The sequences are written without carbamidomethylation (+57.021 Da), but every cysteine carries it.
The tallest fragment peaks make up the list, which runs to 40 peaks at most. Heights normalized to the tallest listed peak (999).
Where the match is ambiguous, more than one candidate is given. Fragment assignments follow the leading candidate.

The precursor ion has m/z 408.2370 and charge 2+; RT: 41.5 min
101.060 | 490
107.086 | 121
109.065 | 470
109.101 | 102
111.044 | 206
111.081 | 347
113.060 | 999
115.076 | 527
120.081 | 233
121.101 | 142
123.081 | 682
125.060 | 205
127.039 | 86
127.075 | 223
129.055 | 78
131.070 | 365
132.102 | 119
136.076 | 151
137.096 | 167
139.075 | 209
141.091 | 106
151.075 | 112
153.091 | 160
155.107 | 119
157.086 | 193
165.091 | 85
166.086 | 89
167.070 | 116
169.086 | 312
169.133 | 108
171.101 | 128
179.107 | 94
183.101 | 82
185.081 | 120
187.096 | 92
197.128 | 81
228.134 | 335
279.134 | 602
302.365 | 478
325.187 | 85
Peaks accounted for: none made
Best match: no peptide assigned
Neutral mass: 814.459 Da

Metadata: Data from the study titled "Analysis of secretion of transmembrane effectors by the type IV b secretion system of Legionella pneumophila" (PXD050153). This one is from Legionella pneumophila. The study asks how transmembrane-domain effectors of Legionella pneumophila are secreted by the type IVb (Dot/Icm) secretion system. Bacterial crude membranes were separated on a sucrose density gradient into 12 fractions, and fractions were analysed by in-gel digestion and LC-MS/MS to profile effector localisation. Some inner membrane samples were urea-extracted before analysis. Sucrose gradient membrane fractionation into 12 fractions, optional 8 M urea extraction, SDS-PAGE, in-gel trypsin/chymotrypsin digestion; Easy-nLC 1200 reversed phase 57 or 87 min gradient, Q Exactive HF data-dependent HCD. The sample was digested using trypsin. Note that fragmentation was by HCD.